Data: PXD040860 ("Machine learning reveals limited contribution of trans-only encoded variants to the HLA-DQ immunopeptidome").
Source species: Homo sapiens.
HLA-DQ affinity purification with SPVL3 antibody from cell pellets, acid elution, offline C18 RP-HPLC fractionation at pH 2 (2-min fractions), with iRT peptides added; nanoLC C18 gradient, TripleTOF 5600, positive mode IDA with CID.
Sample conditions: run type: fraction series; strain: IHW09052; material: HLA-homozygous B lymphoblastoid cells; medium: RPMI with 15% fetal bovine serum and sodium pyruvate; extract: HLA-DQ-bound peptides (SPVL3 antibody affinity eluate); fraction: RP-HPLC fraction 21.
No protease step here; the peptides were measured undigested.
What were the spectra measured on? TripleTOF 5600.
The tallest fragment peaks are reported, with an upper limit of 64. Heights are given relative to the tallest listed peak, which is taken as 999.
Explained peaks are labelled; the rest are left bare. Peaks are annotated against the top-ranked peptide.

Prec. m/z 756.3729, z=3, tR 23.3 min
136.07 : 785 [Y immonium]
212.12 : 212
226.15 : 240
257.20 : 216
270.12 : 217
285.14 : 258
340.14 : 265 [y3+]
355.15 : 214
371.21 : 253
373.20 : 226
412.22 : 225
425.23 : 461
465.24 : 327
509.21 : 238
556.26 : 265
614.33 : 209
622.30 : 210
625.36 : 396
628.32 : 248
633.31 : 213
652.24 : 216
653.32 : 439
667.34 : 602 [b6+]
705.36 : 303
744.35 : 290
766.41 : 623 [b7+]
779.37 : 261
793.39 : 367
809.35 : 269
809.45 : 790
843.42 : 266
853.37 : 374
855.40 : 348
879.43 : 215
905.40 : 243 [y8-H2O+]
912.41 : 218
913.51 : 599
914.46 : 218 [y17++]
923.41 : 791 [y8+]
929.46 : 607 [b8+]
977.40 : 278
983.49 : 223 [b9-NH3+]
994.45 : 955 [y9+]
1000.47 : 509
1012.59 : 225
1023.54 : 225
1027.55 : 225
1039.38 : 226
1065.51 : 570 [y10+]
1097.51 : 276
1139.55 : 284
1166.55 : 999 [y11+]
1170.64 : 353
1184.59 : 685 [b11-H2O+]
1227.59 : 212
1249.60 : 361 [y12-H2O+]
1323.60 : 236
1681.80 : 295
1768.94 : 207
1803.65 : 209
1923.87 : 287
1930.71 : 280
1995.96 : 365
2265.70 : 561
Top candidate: LPDNINVYATTAANPRESSYA
Confidence: 0.90
Modified residues: none | Calculated monoisotopic mass: 2266.0866 Da | Precursor error: +4.5 ppm | Matched intensity: 35% | Cleavages seen: 9 of 20 | Source protein: Legumain (LGMN, Q99538) | Position in protein: 198-218 | Neutral mass: 2266.097 Da | Stretches of unproven order: L1-N4, I5-N6, A9-T10, N14-S18, S19-A21